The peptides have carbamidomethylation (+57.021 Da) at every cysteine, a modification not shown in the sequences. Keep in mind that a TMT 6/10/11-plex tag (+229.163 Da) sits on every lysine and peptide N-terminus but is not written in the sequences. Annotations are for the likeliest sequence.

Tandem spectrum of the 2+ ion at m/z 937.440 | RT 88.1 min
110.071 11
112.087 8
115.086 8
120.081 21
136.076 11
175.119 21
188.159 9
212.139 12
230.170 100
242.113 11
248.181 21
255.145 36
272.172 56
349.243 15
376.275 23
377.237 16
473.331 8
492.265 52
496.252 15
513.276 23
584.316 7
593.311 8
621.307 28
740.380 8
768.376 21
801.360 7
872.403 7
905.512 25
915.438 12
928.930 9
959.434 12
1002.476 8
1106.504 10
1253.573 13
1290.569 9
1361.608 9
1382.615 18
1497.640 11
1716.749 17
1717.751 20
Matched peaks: 175.119 [y1]; 272.172 [y2]; 513.276 [y5]; 584.316 [y6]; 801.360 [y8]; 872.403 [y9]; 959.434 [y10]; 1106.504 [y11]; 1253.573 [y12]; 1382.615 [y13]; 1497.640 [y14]; 377.237 [b1]; 492.265 [b2]; 621.307 [b3]; 768.376 [b4]; 915.438 [b5]; 1002.476 [b6]; 1290.569 [b9]; 1361.608 [b10]; 255.145 [y2-NH3]; 496.252 [y5-NH3]; 349.243 [a1]; 593.311 [a3]; 740.380 [a4]; 928.930 [prec-NH3++]; 242.113 [internal PGS]; 112.087 [immonium R-NH3]; 120.081 [immonium F]; 230.170 [intact tag]
Likeliest peptide: FDEFFSAGCAPGSPR
Reliability: confident
Chemical formula: C81[13C]4H121N20[15N]O25S | Measured neutral mass: 1872.865 Da | Residues the ladder does not order: G8-C9, P11-S13

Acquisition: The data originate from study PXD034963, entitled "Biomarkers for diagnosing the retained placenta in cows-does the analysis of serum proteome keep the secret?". Origin (species): Bos taurus. Experimental condition: material: serum; time: 12-24 h after calving; mixed groups: retained placenta and physiologic puerperium samples plus pooled internal standard. The proteins underwent trypsin digestion. The instrument used was Q Exactive.